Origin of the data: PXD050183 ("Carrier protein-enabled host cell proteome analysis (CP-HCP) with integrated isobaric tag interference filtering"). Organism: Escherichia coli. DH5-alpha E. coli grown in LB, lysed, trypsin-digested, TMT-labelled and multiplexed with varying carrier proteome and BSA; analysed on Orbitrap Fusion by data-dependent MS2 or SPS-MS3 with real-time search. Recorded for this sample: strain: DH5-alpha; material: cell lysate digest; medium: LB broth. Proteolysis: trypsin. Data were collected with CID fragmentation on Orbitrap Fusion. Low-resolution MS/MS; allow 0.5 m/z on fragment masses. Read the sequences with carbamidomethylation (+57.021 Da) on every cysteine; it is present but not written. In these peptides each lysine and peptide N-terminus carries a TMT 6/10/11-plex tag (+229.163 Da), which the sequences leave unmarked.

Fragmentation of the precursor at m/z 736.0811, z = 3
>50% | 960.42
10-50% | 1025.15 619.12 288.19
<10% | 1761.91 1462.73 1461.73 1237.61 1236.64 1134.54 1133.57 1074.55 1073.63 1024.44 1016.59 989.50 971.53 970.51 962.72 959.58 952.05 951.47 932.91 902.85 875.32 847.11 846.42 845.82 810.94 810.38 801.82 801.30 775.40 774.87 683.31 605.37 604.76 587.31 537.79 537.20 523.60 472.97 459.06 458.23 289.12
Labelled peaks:
y2 288.19
b2 458.23
b2+i 459.06
b4^2 472.97
b5^2 537.20
b6^2 619.12
b10^2 810.38
b11^2 846.42
y13^2 875.32
b12^2 902.85
y14^2 932.91
b13^2 960.42
y9 970.51
y9+i 971.53
b14^2 1016.59
b5 1073.63
b5+i 1074.55
y10 1133.57
y10+i 1134.54
b6 1236.64
b6+i 1237.61
b8 1461.73
Interpretation: IDKEEYPQSAAIDLR
How sure: very high, 99%
Alternatives: none close
Formula: C92[13C]8H162N22[15N]2O31; Calculated mass: 2205.2047 Da; Precursor mass error: +7.6 ppm; Bonds covered: 11 of 14